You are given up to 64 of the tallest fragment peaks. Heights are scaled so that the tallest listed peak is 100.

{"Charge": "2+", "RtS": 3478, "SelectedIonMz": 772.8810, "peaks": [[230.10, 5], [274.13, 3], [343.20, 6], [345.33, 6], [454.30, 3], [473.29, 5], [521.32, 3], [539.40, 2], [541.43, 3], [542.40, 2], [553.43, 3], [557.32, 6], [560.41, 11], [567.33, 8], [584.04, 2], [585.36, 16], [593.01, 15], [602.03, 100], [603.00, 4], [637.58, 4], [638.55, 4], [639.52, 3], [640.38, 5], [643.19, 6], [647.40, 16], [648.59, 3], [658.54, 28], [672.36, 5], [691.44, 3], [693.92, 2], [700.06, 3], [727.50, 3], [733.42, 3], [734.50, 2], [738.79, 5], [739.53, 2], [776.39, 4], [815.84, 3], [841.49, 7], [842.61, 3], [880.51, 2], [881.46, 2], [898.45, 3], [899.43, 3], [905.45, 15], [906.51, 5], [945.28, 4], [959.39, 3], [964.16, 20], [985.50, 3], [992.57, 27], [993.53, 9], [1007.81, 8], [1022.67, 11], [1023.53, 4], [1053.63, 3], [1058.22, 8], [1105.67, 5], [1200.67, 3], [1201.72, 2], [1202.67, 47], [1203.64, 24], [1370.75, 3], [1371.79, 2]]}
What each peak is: 345.33 = y3 +GLR | 473.29 = y4 +Q | 560.41 = y5 +S | 647.40 = y6 +S | 776.39 = y7 +E | 905.45 = y8 +E | 992.57 = y9 +S | 1105.67 = y10 +L | 1202.67 = y11 +P | 602.03 = y11++ | 658.54 = y12++ +L | 230.10 = b2 +DN | 343.20 = b3 +L | 640.38 = b6 +PLS | 898.45 = b8 +EE | 985.50 = b9 +S | 1200.67 = b11 +SQ | 1370.75 = b13 +GL | 593.01 = y11-H2O++ | 880.51 = b8-H2O | 648.59 = y6 13C | 906.51 = y8 13C | 993.53 = y9 13C | 1201.72 = b11 13C | 1203.64 = y11 13C | 1371.79 = b13 13C
Peptide: DNLPLSEESSQGLR
Reliability: 99%
Modified residues: none
Calculated mass: 1543.7478 Da
Error: -0.2 ppm
Source protein: P110 membrane protein (p110, Q600G1)
Peptide ends: one end was not made by the enzyme

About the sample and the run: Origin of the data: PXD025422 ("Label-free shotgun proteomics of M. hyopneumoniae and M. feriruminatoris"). The study's record names Mesomycoplasma hyopneumoniae 232 and Mycoplasma feriruminatoris. Whole-proteome label-free shotgun comparison of a slow-growing mycoplasma (M. hyopneumoniae) and a fast-growing one (M. feriruminatoris) to study proteome features linked to growth rate. Cells of each species were grown in their own medium, lysed with urea or SDS buffer, with two biological replicates per condition and species. Recorded for this sample: strain: 232; material: cells; medium: Hayflick medium without glucose with 0.5% sodium pyruvate; time: 48 h growth. Digest: trypsin. Mass spectrometer LTQ Orbitrap Velos, fragmentation CID. The fragment scans are low resolution (about ±0.5 m/z).